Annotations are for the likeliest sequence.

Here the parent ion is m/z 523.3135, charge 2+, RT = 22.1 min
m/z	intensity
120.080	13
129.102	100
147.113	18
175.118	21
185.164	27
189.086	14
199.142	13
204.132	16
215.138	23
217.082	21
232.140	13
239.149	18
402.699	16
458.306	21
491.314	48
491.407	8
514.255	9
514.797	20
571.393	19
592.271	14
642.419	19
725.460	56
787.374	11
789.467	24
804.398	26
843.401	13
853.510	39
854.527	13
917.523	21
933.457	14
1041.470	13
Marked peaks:
| m/z | ion |
|---|---|
| 175.118 | y1 |
| 232.140 | y2 |
| 458.306 | y4 |
| 571.393 | y5 |
| 642.419 | y6 |
| 789.467 | y7 |
| 917.523 | y8 |
| 725.460 | y7-CH4SO |
| 239.149 | b2-H2O |
| 853.510 | b8-H2O |
| 491.314 | parent-CH4SO^2 |
| 514.797 | parent-NH3^2 |
First choice: KQM[Oxidation]AILLGR 99%
Elemental formula: C45H84N14O12S | Mass error: +1.0 ppm | Share of listed intensity explained: 45% | Bond coverage: 7 of 8 | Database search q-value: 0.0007 | Protein match: 26S proteasome non-ATPase regulatory subunit 2 (rpn-1, Q9GZH5) | Species: Caenorhabditis elegans | Order not shown by the fragments: none

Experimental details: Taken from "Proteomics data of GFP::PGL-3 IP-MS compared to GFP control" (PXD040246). Species of origin: Caenorhabditis elegans. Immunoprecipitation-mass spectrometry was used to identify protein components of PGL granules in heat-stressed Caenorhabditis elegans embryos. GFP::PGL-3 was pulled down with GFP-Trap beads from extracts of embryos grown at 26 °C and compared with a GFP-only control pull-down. Recorded for this sample: material: embryos; treatment: heat stress (26 °C); extract: GFP-Trap immunoprecipitation. The proteins were cleaved with trypsin. Note that the data were acquired on Orbitrap Exploris 480 with HCD fragmentation.